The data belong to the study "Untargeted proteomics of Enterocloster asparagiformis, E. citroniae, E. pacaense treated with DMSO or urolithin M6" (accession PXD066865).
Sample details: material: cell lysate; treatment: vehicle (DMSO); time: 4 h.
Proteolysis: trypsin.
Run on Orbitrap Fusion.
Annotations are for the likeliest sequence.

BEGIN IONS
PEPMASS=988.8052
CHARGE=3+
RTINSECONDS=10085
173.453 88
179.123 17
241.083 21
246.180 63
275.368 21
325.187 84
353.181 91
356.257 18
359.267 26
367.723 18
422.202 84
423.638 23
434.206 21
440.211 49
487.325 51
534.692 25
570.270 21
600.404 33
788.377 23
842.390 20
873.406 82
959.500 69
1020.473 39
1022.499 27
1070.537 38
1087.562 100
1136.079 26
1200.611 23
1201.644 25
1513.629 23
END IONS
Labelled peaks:
1087.56 → y9
353.18 → b4
422.20 → b5-18
325.19 → a4
873.41 → b9
959.50 → y8
246.18 → y2
487.33 → y4
440.21 → b5
1020.47 → b10
1070.54 → y9-17
600.40 → y5
359.27 → y3
Proposed sequence: (-17.03)-QAAVSFSQAFIEEEDEIQDDEIQIVK
P(correct): 90%
Elemental formula: C130H198N30O49 | Bond coverage: 10 of 25 | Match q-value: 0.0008 | Species: Enterocloster citroniae | Neutral mass: 2963.394 Da | Order taken from the database: Q1-V4, F6-A9, I11-I17, D19-E21, V25-K26